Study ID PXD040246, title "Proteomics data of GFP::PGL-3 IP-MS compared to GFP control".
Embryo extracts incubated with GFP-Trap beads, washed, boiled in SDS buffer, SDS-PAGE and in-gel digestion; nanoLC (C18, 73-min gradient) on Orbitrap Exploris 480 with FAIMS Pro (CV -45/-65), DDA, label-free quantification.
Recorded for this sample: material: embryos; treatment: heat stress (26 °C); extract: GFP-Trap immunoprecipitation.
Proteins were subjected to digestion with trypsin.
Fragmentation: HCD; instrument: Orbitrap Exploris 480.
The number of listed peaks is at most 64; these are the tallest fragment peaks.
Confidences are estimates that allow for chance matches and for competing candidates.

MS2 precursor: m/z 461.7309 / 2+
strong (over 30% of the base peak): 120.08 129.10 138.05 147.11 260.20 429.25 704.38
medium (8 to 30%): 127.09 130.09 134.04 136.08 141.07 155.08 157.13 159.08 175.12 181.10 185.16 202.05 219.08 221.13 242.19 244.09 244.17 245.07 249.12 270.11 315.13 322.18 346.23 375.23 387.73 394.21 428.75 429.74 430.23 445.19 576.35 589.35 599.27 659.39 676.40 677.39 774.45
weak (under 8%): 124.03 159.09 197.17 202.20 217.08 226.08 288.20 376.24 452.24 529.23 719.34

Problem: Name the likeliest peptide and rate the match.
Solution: AM(ox)DTLDIK (firm)

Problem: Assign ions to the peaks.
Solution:
* 147.11 = y1
* 260.20 = y2
* 375.23 = y3
* 589.35 = y5
* 704.38 = y6
* 219.08 = b2
* 129.10 = y1-H2O
* 130.09 = y1-NH3
* 242.19 = y2-H2O
* 155.08 = b2-CH4SO
* 270.11 = b3-CH4SO
* 445.19 = internal-DTLD